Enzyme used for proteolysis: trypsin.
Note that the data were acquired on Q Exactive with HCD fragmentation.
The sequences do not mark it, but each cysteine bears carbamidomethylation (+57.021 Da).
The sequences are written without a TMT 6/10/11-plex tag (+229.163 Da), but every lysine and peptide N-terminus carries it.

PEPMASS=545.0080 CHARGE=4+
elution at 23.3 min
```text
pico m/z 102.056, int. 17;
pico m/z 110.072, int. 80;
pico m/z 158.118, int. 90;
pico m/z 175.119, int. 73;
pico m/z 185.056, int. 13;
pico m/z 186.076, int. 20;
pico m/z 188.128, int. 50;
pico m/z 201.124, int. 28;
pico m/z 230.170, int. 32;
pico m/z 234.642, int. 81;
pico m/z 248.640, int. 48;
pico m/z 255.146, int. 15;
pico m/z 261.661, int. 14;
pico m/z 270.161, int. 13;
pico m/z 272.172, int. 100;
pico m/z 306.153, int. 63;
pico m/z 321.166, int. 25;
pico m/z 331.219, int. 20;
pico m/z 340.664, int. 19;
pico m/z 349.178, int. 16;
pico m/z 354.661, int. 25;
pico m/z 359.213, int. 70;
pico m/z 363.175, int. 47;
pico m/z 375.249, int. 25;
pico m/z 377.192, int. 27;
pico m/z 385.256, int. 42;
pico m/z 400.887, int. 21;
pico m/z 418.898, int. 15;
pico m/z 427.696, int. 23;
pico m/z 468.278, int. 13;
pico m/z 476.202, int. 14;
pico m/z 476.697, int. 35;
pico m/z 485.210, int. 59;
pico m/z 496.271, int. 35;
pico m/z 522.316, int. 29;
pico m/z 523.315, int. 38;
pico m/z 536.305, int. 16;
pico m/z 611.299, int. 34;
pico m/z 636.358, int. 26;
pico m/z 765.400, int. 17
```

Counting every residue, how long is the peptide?
A total of 17 residues.

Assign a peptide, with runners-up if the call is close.
EHDNEDLGDSAENHLPR - firm

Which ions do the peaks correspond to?
175.119: y1 | 272.172: y2 | 385.256: y3 | 522.316: y4 | 261.661: y4++ | 636.358: y5 | 765.400: y6 | 359.213: b1 | 496.271: b2 | 248.640: b2++ | 611.299: b3 | 306.153: b3++ | 363.175: b4++ | 427.696: b5++ | 485.210: b6++ | 255.146: y2-NH3 | 354.661: b4-NH3++ | 476.202: b6-H2O++ | 476.697: b6-NH3++ | 331.219: a1 | 468.278: a2 | 102.056: imm(E) | 110.072: imm(H) | 230.170: cleaved tag

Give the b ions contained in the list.
b1, b2, b3, b4, b5 and b6.

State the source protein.
Histidine-rich calcium-binding protein (Hrc, Q9WVE4), residues 120 to 136.